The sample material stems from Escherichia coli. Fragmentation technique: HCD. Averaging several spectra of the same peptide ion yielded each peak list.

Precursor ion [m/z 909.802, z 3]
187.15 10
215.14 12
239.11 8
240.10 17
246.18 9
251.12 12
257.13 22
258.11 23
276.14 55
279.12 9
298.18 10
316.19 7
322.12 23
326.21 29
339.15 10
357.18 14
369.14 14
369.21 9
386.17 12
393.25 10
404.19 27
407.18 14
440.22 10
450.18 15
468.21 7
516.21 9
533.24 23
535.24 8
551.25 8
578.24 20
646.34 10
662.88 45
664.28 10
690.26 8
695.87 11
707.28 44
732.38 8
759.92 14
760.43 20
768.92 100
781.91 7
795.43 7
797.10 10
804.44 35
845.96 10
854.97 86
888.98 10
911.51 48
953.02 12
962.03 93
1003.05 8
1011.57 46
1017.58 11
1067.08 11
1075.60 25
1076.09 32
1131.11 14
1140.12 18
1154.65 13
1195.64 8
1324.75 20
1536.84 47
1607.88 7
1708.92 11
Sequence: (+42.01)-MFQQEVTITAPN(+0.98)GLHTRPAAQFVK
Probability: 99%
Next best: none
Formula: C122H191N33O36S | Monoisotopic mass: 2726.3850 Da | Explained intensity: 74% | Backbone bonds with an ion: 13 of 23 | Protein match: Phosphocarrier protein HPr (ptsH, P0AA04) | Position in protein: 1-24 | Taxon: Escherichia coli
Assigned peaks: internal TI-CO at 187.15 | internal TI at 215.14 | internal HT at 239.11 | internal QE-H2O at 240.10 | y2+ at 246.18 | internal QQ at 257.13 | internal QE at 258.11 | internal FQ at 276.14 | internal TIT-H2O at 298.18 | internal TIT at 316.19 | internal QEV at 357.18 | internal QQE at 386.17 | y3+ at 393.25 | internal FQQ at 404.19 | internal FQQE at 533.24 | y12++ at 662.88 | y14-H2O++ at 759.92 | y14-H2O++ M+1 at 760.43 | y14++ at 768.92 | y15-H2O++ at 795.43 | y15++ at 804.44 | y16-H2O++ at 845.96 | y16++ at 854.97 | y17++ at 911.51 | y18-H2O++ at 953.02 | y18++ at 962.03 | y19-NH3++ at 1003.05 | y19++ at 1011.57 | y9+ at 1017.58 | y20-H2O++ at 1067.08 | y20++ at 1076.09 | y21-H2O++ at 1131.11 | y21++ at 1140.12 | y10+ at 1154.65 | y22-NH3++ at 1195.64 | y12+ at 1324.75 | y14+ at 1536.84 | y15+ at 1607.88 | y16+ at 1708.92